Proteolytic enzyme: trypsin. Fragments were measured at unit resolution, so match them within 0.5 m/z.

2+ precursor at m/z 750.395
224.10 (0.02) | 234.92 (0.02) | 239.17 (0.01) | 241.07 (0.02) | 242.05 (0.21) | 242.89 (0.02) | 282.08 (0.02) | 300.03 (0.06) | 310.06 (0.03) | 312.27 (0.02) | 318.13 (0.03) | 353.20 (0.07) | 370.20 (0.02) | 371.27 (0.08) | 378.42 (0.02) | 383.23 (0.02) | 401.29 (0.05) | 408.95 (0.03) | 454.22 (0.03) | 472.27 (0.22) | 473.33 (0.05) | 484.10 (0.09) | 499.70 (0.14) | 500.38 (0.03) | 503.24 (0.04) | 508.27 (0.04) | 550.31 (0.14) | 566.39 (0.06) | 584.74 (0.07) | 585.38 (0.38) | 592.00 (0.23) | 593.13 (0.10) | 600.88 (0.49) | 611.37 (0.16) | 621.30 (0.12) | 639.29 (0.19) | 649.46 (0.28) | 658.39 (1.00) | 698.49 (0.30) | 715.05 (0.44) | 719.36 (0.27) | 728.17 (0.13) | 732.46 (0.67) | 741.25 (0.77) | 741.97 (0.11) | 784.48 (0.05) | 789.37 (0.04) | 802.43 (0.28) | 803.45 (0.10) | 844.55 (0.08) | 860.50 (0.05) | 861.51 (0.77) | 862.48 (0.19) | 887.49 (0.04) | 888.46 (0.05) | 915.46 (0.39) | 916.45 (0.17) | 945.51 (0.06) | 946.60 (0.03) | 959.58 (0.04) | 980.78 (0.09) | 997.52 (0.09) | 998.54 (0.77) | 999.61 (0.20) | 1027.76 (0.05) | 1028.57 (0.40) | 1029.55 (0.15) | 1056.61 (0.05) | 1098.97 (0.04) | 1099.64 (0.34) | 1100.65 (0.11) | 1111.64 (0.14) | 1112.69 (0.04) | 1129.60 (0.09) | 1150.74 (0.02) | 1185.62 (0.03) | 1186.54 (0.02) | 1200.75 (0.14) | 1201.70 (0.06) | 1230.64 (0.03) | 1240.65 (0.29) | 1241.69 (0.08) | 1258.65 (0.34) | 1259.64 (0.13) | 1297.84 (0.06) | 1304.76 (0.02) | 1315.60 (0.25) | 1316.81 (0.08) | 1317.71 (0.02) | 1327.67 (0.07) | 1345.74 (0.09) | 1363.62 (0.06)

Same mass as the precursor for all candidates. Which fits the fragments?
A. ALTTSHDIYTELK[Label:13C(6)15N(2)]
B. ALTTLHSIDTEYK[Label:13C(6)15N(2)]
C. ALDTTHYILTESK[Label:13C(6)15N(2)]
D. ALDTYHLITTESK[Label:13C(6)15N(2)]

Answer: C, ALDTTHYILTESK[Label:13C(6)15N(2)].

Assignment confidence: almost certain
Assignments:
658.39: y(11) 2+
861.51: y(7)
998.54: y(8)
741.25: prec-H2O 2+
600.88: y(10) 2+
715.05: y(12) 2+
1028.57: b(9)
915.46: b(8)
585.38: y(5)
1099.64: y(9)
1258.65: b(11)
698.49: y(6)
1240.65: b(11)-H2O
802.43: b(7)
649.46: y(11)-H2O 2+
1315.60: y(11)
592.00: y(10)-H2O 2+
472.27: y(4)
242.05: y(2)
999.61: y(8) M+1
639.29: b(6)
862.48: y(7) M+1
916.45: b(8) M+1
611.37: a(6)
1029.55: b(9) M+1
1111.64: b(10)-H2O
499.70: y(8) 2+
1200.75: y(10)
550.31: y(9) 2+
1259.64: b(11) M+1
621.30: b(6)-H2O
1100.65: y(9) M+1
803.45: b(7) M+1
1129.60: b(10)
1345.74: b(12)
1241.69: b(11)-H2O M+1
371.27: y(3)
844.55: y(7)-NH3
353.20: y(3)-H2O
1327.67: b(12)-H2O
1201.70: y(10) M+1
300.03: b(3)
473.33: y(4) M+1
401.29: b(4)
784.48: b(7)-H2O
887.49: a(8)
1112.69: b(10)-H2O M+1
454.22: y(4)-H2O
1230.64: a(11)
224.10: y(2)-H2O
383.23: b(4)-H2O
282.08: b(3)-H2O